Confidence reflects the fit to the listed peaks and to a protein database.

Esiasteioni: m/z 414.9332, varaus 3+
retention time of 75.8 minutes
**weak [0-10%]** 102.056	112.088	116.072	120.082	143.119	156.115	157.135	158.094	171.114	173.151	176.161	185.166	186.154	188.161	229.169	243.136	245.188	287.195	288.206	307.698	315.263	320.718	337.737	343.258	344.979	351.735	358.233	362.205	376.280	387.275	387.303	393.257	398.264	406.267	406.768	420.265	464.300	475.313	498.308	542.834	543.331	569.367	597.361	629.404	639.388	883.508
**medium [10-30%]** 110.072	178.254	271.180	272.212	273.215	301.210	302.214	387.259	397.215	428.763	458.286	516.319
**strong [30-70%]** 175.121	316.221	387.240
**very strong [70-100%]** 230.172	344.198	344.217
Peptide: [+229.1629]-IDRIEVIR
Confidence in the match: high, 99%
Modified residues: a TMT 6/10/11-plex tag on the N-terminus; Mass error: +9.6 ppm; Intensity explained: 33%; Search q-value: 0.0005; From protein: Large ribosomal subunit protein bL19 (rplS, B8FRL1); Residues: 80-87; Species: Desulfitobacterium hafniense; Precursor neutral mass: 1241.778 Da
Fragment ions: y1 (175.121); y2 (288.206); y3 (387.275); y4 (516.319); y5 (629.404); y6++ (393.257); b1 (343.258); b2 (458.286); b3++ (307.698); b5++ (428.763); y1-NH3 (158.094); y2-NH3 (271.180); y4-H2O (498.308); y7-NH3 (883.508); b3-NH3 (597.361); a1 (315.263); imm. E (102.056); imm. R-NH3 (112.088); tag ion (230.172)

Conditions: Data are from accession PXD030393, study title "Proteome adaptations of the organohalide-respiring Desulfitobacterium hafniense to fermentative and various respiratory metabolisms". Source organism: Desulfitobacterium hafniense DCB-2. The sample: strain: DCB-2; material: cells; extract: OFF-Gel peptide fraction; fraction: 05. Cleavage enzyme: trypsin. Instrument used: Orbitrap Fusion Lumos. Fragmentation used: HCD.